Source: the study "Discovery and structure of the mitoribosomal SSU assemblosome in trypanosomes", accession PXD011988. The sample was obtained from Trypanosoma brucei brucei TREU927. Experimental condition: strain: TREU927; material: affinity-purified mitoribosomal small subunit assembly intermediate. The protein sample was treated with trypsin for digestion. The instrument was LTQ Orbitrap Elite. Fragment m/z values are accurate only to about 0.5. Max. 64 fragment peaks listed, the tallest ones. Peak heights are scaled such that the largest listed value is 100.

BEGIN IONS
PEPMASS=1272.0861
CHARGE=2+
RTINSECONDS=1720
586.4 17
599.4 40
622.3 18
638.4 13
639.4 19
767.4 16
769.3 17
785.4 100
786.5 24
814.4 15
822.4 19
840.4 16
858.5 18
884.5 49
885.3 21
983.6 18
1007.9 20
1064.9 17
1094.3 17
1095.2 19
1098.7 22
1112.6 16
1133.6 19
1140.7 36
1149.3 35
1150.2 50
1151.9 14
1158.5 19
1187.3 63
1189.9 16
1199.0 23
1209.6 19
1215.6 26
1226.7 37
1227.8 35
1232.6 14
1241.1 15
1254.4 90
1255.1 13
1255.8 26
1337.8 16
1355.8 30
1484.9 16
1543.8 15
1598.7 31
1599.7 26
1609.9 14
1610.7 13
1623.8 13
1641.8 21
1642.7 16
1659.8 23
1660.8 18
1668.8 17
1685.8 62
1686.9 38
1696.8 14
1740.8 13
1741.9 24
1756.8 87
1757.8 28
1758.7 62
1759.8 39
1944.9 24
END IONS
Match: IGGGAGSGTEASNEENEVVWTHDVK - 99%
Chemical formula: C106H163N31O42
Precursor mass error: +0.2 ppm
Intensity explained: 64%
Protein: GTP-binding protein, putative (Tb09.211.0810, Q38E75)
Residues: 360-384
Taxon: Trypanosoma brucei
Peak identities: 599.4 [y5]; 785.4 [y6]; 884.5 [y7]; 983.6 [y8]; 1112.6 [y9]; 1226.7 [y10]; 1355.8 [y11]; 1484.9 [y12]; 1598.7 [y13]; 1685.8 [y14]; 1756.8 [y15]; 1158.5 [y22^2+]; 1187.3 [y23^2+]; 1215.6 [y24^2+]; 858.5 [b11]; 1659.8 [b18]; 1758.7 [b19]; 1944.9 [b20]; 767.4 [y6-H2O]; 1209.6 [y10-NH3]; 1337.8 [y11-H2O]; 1668.8 [y14-NH3]; 769.3 [b10-H2O]; 840.4 [b11-H2O]; 1641.8 [b18-H2O]; 1740.8 [b19-H2O]; 1741.9 [b19-NH3]; 786.5 [y6 isotope]; 885.3 [y7 isotope]; 1227.8 [y10 isotope]; 1599.7 [y13 isotope]; 1660.8 [b18 isotope]; 1686.9 [y14 isotope]; 1757.8 [y15 isotope]; 1759.8 [b19 isotope]